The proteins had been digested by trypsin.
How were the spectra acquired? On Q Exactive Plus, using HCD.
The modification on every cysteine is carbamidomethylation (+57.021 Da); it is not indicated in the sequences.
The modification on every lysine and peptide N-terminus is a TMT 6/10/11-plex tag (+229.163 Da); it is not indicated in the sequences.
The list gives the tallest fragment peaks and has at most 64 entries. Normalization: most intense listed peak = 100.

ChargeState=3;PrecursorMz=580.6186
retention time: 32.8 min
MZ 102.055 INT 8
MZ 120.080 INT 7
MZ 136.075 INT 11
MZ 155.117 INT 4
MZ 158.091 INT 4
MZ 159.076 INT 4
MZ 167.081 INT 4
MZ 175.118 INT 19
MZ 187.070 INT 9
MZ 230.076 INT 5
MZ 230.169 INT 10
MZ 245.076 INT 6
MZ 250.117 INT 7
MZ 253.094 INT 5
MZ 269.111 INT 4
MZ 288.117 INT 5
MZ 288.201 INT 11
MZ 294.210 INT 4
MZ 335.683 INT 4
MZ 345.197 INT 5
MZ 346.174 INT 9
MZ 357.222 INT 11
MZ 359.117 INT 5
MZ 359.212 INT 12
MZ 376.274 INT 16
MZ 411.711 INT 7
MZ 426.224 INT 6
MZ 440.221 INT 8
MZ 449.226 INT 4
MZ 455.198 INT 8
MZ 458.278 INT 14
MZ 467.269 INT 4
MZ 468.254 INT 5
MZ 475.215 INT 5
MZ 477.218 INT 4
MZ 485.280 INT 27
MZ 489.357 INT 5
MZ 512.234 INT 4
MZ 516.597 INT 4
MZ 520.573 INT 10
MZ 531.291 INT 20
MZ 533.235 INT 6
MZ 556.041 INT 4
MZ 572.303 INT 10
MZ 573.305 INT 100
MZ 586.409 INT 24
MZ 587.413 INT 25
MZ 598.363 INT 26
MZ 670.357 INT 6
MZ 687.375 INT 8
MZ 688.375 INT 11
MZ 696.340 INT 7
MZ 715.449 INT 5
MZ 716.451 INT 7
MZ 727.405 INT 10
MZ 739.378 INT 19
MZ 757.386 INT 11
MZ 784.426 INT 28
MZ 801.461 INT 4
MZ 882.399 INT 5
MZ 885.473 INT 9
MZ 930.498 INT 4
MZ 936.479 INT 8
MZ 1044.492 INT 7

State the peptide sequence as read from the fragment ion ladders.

The neutral mass calculated from the precursor m/z 580.6186 and charge 3+ is 1738.834 Da.

y ions: C-terminus first, starting mass water plus a proton (19.018):
y1 175.118: +156.100 = R
y2 288.201: +113.083 = L/I
y3 455.198: +166.997 = S(+79.97)
y5 696.340: +241.142 = a gap (could be L/I + Q, in either order)
y7 882.399: +186.059 = a gap (could be A + D, or E + G, in either order)
Remaining mass between the last y ion and MH+: 857.44 = residues left unassigned

b-ion series, N-terminus onward, starting at 1.007 (a proton):
b1 359.212: +358.205 = E with the terminal +229.16
b2 458.278: +99.066 = V
b3 573.305: +115.027 = D
b4 670.357: +97.052 = P
b5 757.386: +87.029 = S
b? 1044.492: +287.106 = residues left unassigned

Across the two ladders, b 757.386 to the complement of y 882.399: 101.06 = T

Result: EVDPST(186.059 Da)(241.142 Da)S[Phospho]LR, incomplete where a mass is shown. Any L could be I.

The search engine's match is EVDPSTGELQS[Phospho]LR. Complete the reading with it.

The gap of 186.059 is GE, calculated 186.064.
The gap of 241.142 is LQ, calculated 241.143.
The peptide's calculated mass is 1738.834 Da.

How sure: very strong, 99%
Annotated peaks:
  175.118 y(1)
  288.201 y(2)
  455.198 y(3)
  696.340 y(5)
  882.399 y(7)
  359.212 b(1)
  458.278 b(2)
  573.305 b(3)
  670.357 b(4)
  757.386 b(5)
  1044.492 b(8)
  158.091 y(1)-NH3
  357.222 y(3)-H3PO4
  485.280 y(4)-H3PO4
  598.363 y(5)-H3PO4
  727.405 y(6)-H3PO4
  784.426 y(7)-H3PO4
  885.473 y(8)-H3PO4
  739.378 b(5)-H2O
  159.076 int TG
  187.070 int GE
  288.117 int TGE
  102.055 E immonium
  230.169 cleaved tag